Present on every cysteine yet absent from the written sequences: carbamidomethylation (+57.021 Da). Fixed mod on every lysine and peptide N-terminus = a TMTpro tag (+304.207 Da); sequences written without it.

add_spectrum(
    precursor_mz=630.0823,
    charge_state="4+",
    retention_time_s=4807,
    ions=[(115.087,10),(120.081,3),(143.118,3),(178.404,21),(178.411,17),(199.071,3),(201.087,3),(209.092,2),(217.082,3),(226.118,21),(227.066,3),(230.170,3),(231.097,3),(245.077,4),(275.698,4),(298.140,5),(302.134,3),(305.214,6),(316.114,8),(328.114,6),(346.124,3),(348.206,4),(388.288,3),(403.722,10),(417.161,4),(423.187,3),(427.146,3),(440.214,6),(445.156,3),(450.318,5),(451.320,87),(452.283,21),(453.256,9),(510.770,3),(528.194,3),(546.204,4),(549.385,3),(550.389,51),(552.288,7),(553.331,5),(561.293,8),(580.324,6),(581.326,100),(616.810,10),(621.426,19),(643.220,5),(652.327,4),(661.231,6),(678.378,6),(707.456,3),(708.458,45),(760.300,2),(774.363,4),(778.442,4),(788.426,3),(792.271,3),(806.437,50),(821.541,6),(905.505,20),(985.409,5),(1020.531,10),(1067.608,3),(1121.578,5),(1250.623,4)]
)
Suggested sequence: FEPQVDTEAEDMISAVK
Reliability: firm, 99%
Chemical formula: C98[13C]14H179N21[15N]4O37S; Calculated monoisotopic mass: 2516.2966 Da; Explained intensity: 75%; Precursor neutral mass: 2516.300 Da; Order not fixed by the main ion series: A9-E10, D11-M12
Peak labels:
m/z 120.081: imm(F)
m/z 199.071: internal DT-H2O
m/z 201.087: internal EA
m/z 217.082: internal DT
m/z 226.118: internal PQ
m/z 227.066: internal ED-H2O
m/z 231.097: internal TE
m/z 245.077: internal ED
m/z 275.698: y(2)++
m/z 302.134: internal TEA
m/z 305.214: whole tag
m/z 316.114: internal AED
m/z 328.114: internal DTE-H2O
m/z 346.124: internal DTE
m/z 417.161: internal DTEA
m/z 440.214: internal PQVD
m/z 445.156: internal EAED
m/z 451.320: y(1)+
m/z 452.283: b(1)+
m/z 550.389: y(2)+
m/z 553.331: a(2)+
m/z 581.326: b(2)+
m/z 621.426: y(3)+
m/z 678.378: b(3)+
m/z 708.458: y(4)+
m/z 778.442: a(4)+
m/z 788.426: b(4)-H2O+
m/z 806.437: b(4)+
m/z 821.541: y(5)+
m/z 905.505: b(5)+
m/z 1020.531: b(6)+
m/z 1067.608: y(7)+
m/z 1121.578: b(7)+
m/z 1250.623: b(8)+

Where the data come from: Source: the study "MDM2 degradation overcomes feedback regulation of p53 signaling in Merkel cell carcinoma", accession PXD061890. Source organism: Homo sapiens. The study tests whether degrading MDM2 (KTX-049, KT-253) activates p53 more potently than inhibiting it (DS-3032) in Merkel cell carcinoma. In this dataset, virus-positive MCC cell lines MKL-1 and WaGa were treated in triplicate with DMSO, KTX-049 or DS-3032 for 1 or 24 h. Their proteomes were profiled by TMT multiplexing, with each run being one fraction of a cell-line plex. Cells lysed in 8 M urea/EPPS, reduced (TCEP), alkylated (iodoacetamide), methanol-chloroform precipitated, trypsin digested, TMT labelled and fractionated; analysed on Orbitrap Fusion Lumos. Protease: trypsin. Run on Orbitrap Fusion Lumos, fragmented with HCD.